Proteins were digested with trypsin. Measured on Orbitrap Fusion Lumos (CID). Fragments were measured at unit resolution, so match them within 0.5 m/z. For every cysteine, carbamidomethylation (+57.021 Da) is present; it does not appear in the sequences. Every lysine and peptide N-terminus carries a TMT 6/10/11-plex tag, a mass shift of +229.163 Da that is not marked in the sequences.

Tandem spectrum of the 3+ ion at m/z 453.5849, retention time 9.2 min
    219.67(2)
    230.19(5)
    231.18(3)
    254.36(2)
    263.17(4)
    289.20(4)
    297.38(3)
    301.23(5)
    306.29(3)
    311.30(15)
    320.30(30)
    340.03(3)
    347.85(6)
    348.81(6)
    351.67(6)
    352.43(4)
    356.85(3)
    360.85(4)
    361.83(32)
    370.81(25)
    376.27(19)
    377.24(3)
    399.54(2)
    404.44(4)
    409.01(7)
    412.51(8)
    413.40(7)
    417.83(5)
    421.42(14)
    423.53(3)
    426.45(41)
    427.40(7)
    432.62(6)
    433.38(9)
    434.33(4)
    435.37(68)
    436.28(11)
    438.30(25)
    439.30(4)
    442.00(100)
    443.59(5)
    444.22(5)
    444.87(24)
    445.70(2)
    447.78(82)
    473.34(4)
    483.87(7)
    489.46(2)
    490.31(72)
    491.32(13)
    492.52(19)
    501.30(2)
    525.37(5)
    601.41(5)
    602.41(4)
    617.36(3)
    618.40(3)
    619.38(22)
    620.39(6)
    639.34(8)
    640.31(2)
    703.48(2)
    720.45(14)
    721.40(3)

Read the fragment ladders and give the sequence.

The precursor ion (m/z 453.5849, charge 3+) has a neutral mass of 1357.733 Da.

From the C-terminus, the y series, with water plus one proton (19.018) as its origin:
y1 376.27: +357.25 = K(+229.16)
y2 490.31: +114.04 = N
y3 619.38: +129.07 = E
y4 720.45: +101.07 = T
The whole peptide (MH+) lies 638.29 above the last y ion, matching unidentified residues

b ladder, starting at 1.007 for a proton, read from the N-terminus:
b1 301.23: +300.22 = A with the terminal +229.16
b2 438.30: +137.07 = H
b3 525.37: +87.07 = S
b4 639.34: +113.97 = N

The peptide assignment is AHSNTENK, for which the calculated mass is 1357.736 Da.

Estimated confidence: 0.99
Assignments:
| m/z | ion |
|---|---|
| 376.27 | y_1+ |
| 490.31 | y_2+ |
| 619.38 | y_3+ |
| 720.45 | y_4+ |
| 301.23 | b_1+ |
| 438.30 | b_2+ |
| 525.37 | b_3+ |
| 639.34 | b_4+ |
| 320.30 | b_4++ |
| 370.81 | b_5++ |
| 435.37 | b_6++ |
| 492.52 | b_7++ |
| 601.41 | y_3-H2O+ |
| 311.30 | b_4-H2O++ |
| 361.83 | b_5-H2O++ |
| 426.45 | b_6-H2O++ |
| 447.78 | precursor-H2O+++ |
| 377.24 | y_1+ 13C |
| 439.30 | b_2+ 13C |
| 491.32 | y_2+ 13C |
| 620.39 | y_3+ 13C |
| 640.31 | b_4+ 13C |
| 721.40 | y_4+ 13C |